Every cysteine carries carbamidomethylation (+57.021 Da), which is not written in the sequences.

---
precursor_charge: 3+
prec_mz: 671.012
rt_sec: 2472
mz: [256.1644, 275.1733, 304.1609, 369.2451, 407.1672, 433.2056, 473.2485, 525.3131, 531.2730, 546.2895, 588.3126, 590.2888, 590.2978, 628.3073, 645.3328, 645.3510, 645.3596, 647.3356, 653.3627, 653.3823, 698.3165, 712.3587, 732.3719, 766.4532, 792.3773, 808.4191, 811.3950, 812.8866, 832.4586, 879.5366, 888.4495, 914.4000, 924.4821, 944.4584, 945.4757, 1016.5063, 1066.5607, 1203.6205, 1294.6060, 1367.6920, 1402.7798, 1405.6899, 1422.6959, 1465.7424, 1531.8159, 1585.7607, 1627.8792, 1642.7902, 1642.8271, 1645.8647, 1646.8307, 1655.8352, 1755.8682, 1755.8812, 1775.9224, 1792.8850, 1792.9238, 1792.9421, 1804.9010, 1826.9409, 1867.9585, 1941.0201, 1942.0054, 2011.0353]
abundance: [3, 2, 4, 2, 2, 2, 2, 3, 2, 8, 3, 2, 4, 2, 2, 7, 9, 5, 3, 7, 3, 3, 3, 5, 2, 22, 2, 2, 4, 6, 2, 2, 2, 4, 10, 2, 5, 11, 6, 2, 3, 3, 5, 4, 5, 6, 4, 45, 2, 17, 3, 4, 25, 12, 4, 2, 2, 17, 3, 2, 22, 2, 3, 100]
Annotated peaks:
2011.0353  p+
1642.7902  y13+
1755.8682  y14+
808.4191  y6+
1203.6205  b11+
945.4757  y7+
645.3596  y5+
546.2895  y4+
1585.7607  y12+
1294.6060  y10+
1422.6959  y11+
647.3356  y16+++
1066.5607  b10+
1465.7424  b13+
590.2978  y9++
832.4586  b8+
304.1609  y2+
256.1644  b3+
1405.6899  y11-NH3+
473.2485  y7++
812.8866  y13-H2O++
1016.5063  y8+
369.2451  b4+
433.2056  y3+
Assignment: AALLGYKDYAHYVLEER
ID confidence: 0.99
PTMs: none
Elemental formula: C93H139N23O27
Monoisotopic mass: 2010.0211 Da
Cleavages seen: 14 of 16
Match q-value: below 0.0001
Order not fixed by the main ion series: A2-L3, E16-R17

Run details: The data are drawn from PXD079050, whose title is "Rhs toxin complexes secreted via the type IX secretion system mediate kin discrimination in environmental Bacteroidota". Material from Chryseobacterium nematophagum was analysed. The study asks how Rhs toxin complexes (RtnA, RtnB, RtnC) of Chryseobacterium nematophagum are secreted and whether secretion depends on the type IX secretion system. Culture supernatant proteins (secretomes) from wild type and a T9SS mutant were compared by label-free proteomics, three replicates each. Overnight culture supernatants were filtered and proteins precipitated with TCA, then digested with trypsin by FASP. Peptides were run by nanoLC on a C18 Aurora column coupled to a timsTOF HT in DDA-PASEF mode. Conditions of this sample: material: culture supernatant (secreted proteins); genotype: wild type; time: overnight culture; extract: TCA precipitation. Protein digestion was performed with trypsin. MS used: timsTOF HT.